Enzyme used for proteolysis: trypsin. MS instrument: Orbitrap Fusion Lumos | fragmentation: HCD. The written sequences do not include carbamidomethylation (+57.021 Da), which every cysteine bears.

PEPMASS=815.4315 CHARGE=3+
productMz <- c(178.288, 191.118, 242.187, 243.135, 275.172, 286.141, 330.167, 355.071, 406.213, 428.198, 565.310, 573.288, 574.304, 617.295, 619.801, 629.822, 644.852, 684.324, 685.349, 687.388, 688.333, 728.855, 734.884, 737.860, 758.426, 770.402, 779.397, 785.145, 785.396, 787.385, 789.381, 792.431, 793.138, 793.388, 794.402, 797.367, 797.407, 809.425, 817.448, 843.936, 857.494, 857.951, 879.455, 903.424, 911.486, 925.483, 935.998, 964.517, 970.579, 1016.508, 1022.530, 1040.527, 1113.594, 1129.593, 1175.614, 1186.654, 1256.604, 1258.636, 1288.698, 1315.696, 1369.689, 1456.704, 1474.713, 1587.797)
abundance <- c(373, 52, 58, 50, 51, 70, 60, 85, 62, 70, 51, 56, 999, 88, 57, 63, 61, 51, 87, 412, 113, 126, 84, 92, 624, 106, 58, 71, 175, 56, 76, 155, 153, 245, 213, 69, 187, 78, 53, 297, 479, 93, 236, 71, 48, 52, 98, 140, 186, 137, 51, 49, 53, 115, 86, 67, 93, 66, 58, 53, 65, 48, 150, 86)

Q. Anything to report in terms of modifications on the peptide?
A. Modifications to report: none.

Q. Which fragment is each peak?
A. 191.118 [a2], 243.135 [int IE], 275.172 [y2], 330.167 [int IES], 406.213 [y3], 428.198 [int PAMQ], 574.304 [y5], 617.295 [b6], 687.388 [y6], 688.333 [b7], 758.426 [y7], 789.381 [b8], 809.425 [precursor-18^3], 857.494 [y8], 903.424 [b10], 970.579 [y9], 1016.508 [b11], 1113.594 [y22^2], 1129.593 [b12], 1186.654 [y11], 1258.636 [b13], 1315.696 [y12], 1456.704 [b15-18], 1474.713 [b15], 1587.797 [b16]

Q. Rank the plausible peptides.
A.
1. AFPETAATGGIIESELVAIPAMQK (very strong)

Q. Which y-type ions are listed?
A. y2, y3, y5, y6, y7, y8, y9, y11, y12 and y22.

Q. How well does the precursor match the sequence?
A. Calc. m/z 815.4296, error +2.4 ppm.